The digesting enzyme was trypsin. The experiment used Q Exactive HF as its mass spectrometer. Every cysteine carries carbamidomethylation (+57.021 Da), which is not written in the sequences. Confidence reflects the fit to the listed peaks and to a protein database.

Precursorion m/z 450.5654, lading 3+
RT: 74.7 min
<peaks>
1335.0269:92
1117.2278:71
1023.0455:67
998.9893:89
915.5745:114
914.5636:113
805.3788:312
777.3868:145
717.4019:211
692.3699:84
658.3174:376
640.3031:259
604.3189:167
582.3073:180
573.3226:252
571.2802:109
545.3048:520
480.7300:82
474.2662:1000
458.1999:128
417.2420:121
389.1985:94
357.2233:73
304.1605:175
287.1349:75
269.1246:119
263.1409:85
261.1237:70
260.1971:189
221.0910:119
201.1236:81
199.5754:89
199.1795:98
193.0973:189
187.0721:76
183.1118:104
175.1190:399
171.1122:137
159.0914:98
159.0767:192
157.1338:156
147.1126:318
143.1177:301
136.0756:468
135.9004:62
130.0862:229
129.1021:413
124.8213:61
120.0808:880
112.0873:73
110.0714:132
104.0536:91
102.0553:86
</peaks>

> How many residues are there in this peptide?
Residue count: 12.

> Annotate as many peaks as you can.
y1+ = 175.1190; y2+ = 304.1605; y3+ = 417.2420; y4+ = 474.2662; y5+ = 545.3048; y6+ = 692.3699; y10++ = 582.3073; b2+ = 187.0721; b4+ = 458.1999; b5+ = 571.2802; b6+ = 658.3174; b7+ = 805.3788; y2-NH3+ = 287.1349; b4-NH3++ = 221.0910; b6-H2O+ = 640.3031; a2+ = 159.0767; a7+ = 777.3868; internal GI-CO = 143.1177; internal GI = 171.1122; internal LS-H2O = 183.1118; internal LS = 201.1236; internal RLS = 357.2233; imm. E = 102.0553; imm. R-NH3 = 112.0873; imm. F = 120.0808

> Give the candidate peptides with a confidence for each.
DADRLSFAGIER (confident)

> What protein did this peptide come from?
Dihydrolipoyllysine-residue succinyltransferase component of 2-oxoglutarate dehydrogenase complex (BATR1942_08350, A0ABM5LXY8), residues 297 to 308.

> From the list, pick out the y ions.
y1, y2, y3, y4, y5, y6 and y10.

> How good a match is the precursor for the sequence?
The error is +0.6 ppm, given a calculated m/z of 450.5651.